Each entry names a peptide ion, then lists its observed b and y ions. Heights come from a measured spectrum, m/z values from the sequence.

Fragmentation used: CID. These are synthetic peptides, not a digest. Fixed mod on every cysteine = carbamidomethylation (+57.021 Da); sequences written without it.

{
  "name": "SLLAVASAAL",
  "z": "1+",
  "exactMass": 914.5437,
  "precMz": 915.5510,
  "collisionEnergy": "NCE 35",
  "peaks": [[484.313, 3, "b5"], [531.314, 1, "y6"], [555.350, 6, "b6"], [642.382, 6, "b7"], [713.419, 43, "b8"], [715.435, 2, "y8"], [784.456, 100, "b9"], [828.519, 2, "y9"]]
}

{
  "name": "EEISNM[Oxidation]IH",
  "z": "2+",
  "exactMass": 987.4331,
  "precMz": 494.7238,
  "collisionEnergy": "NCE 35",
  "peaks": [[156.077, 5, "y1"], [259.092, 7, "b2"], [269.161, 15, "y2"], [309.139, 2, "y5++"], [365.681, 44, "y6++"], [372.177, 5, "b3"], [416.196, 24, "y3"], [459.209, 2, "b4"], [530.239, 32, "y4"], [617.271, 100, "y5"], [730.355, 17, "y6"]]
}

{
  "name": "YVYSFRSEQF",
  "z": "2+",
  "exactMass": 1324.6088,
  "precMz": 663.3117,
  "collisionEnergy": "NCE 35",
  "peaks": [[263.139, 21, "b2"], [294.145, 9, "y2"], [408.706, 2, "b6++"], [423.187, 2, "y3"], [426.202, 11, "b3"], [450.714, 5, "y7++"], [452.222, 4, "b7++"], [510.219, 7, "y4"], [513.234, 4, "b4"], [516.743, 4, "b8++"], [532.246, 37, "y8++"], [580.772, 100, "b9++"], [581.780, 33, "y9++"], [813.389, 13, "y6"], [816.404, 12, "b6"], [900.421, 31, "y7"], [903.436, 7, "b7"], [1032.479, 18, "b8"], [1063.484, 63, "y8"], [1160.537, 13, "b9"], [1162.553, 2, "y9"]]
}

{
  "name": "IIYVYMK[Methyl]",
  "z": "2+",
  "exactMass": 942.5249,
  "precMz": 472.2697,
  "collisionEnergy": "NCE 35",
  "peaks": [[227.175, 24, "b2"], [359.186, 3, "y5++"], [390.239, 4, "b3"], [415.728, 1, "y6++"], [455.232, 7, "y3"], [489.307, 2, "b4"], [554.301, 5, "y4"], [717.364, 100, "y5"], [783.411, 1, "b6"], [830.448, 3, "y6"]]
}

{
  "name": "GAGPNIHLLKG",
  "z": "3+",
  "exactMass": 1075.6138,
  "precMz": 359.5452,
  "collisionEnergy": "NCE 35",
  "peaks": [[129.066, 6, "b2"], [317.218, 9, "y3"], [340.726, 4, "y6++"], [437.251, 1, "b9++"], [446.274, 6, "y8++"], [474.785, 100, "y9++"]]
}

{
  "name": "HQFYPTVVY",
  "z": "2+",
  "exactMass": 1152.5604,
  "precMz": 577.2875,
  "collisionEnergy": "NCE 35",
  "peaks": [[182.081, 5, "y1"], [281.150, 12, "y2"], [437.216, 14, "b7++"], [486.751, 100, "b8++"], [774.357, 1, "b6"], [873.425, 36, "b7"], [972.494, 19, "b8"]]
}

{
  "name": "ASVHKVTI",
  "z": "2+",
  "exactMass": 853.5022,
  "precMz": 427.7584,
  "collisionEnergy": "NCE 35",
  "peaks": [[132.102, 4, "y1"], [159.076, 8, "b2"], [233.150, 29, "y2"], [299.190, 33, "y5++"], [348.724, 100, "y6++"], [362.211, 92, "b7++"], [392.240, 50, "y7++"], [395.204, 17, "b4"], [460.313, 29, "y4"], [523.299, 8, "b5"], [597.372, 71, "y5"], [622.367, 42, "b6"], [696.440, 12, "y6"], [723.415, 21, "b7"]]
}